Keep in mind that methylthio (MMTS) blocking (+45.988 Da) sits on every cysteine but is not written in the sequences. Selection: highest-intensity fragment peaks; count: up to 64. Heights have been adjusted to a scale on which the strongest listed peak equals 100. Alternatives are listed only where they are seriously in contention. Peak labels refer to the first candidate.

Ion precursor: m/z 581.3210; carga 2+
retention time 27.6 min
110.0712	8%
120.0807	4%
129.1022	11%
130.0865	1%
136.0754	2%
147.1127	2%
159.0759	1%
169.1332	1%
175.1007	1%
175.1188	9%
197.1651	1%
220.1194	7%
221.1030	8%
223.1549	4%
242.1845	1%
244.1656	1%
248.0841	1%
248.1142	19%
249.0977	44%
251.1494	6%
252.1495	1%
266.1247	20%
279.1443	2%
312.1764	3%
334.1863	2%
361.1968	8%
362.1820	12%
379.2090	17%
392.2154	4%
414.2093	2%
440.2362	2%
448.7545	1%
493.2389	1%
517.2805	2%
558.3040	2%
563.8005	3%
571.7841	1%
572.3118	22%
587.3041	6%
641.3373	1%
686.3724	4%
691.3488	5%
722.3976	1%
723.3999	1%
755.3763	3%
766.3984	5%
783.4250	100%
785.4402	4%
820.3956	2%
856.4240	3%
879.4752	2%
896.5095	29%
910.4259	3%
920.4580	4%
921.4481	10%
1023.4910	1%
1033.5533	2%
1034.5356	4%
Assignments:
mz,ion
175.12,y1 +R
312.18,y2 +H
440.24,y3 +Q
587.30,y4 +F
686.37,y5 +V
783.43,y6 +P
392.22,y6^2+
896.51,y7 +L
448.75,y7^2+
266.12,b2 +QH
379.21,b3 +L
722.40,b6 +PVF
766.40,y6-NH3
879.48,y7-NH3
248.11,b2-H2O
249.10,b2-NH3
361.20,b3-H2O
362.18,b3-NH3
558.30,b5-NH3
572.31,p-H2O^2+
223.15,int. HL-CO
251.15,int. HL
110.07,immonium H
120.08,immonium F
Leading candidate: QHLPVFQHR
Match probability: 99%
PTMs: none
Calculated mass: 1160.6203 Da
Precursor error: +6.1 ppm
Bond coverage: 7 of 8
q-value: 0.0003
Protein match: Deaminated glutathione amidase (Nit1, Q7TQ94)
Taxon: Rattus norvegicus
Neutral mass: 1160.627 Da

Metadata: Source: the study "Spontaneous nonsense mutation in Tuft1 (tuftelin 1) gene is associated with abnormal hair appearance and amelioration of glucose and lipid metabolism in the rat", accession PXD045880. The sample material stems from Rattus norvegicus. The sample: strain: BXH6 recombinant inbred; material: liver; genotype: wild type. Protein digestion was performed with trypsin. Peptides were fragmented with HCD and the spectra were recorded on Orbitrap Exploris 480.